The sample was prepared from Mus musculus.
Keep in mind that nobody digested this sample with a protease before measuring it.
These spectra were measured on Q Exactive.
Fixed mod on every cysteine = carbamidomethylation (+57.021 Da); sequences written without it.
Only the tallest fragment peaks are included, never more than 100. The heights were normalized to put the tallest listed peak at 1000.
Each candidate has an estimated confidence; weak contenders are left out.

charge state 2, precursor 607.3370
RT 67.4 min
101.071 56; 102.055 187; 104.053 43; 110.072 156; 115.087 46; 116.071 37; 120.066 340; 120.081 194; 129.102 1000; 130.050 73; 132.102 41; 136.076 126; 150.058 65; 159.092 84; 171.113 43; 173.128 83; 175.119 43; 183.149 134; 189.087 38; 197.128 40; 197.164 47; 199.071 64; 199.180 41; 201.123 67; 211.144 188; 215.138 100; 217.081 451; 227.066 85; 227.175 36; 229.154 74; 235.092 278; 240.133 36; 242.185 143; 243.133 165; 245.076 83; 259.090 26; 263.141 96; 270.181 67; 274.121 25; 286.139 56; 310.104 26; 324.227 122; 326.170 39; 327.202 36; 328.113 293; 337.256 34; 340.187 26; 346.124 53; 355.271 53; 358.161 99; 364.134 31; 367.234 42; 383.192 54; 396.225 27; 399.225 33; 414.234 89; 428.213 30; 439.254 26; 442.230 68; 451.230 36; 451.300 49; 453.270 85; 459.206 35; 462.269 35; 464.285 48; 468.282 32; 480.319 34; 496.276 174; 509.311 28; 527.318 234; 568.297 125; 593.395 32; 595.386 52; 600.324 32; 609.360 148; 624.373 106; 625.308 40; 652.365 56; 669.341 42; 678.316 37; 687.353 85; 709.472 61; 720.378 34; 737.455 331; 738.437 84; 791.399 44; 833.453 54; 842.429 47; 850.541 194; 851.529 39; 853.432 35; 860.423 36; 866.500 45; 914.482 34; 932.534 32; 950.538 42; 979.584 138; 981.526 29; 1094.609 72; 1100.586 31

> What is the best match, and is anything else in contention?
IKLGDPLLEDT
Confidence in the match: 99%
Close rivals: none in contention

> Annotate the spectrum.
[(120.066, "y1"), (235.092, "y2"), (364.134, "y3"), (687.353, "y6"), (1100.586, "y10"), (242.185, "b2"), (355.271, "b3"), (527.318, "b5"), (624.373, "b6"), (737.455, "b7"), (850.541, "b8"), (979.584, "b9"), (1094.609, "b10"), (102.055, "y1-H2O"), (217.081, "y2-H2O"), (346.124, "y3-H2O"), (459.206, "y4-H2O"), (669.341, "y6-H2O"), (337.256, "b3-H2O"), (509.311, "b5-H2O"), (286.139, "internal LGD"), (324.227, "internal PLL"), (326.170, "internal DPL"), (358.161, "internal LED"), (383.192, "internal LGDP"), (414.234, "internal KLGD"), (439.254, "internal DPLL"), (453.270, "internal PLLE"), (568.297, "internal PLLED")]

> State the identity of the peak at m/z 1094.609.
You are looking at b10 at m/z 1094.609, which corresponds to the first 10 residues (IKLGDPLLED), charge 1+.

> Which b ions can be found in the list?
b2, b3, b5, b6, b7, b8, b9 and b10.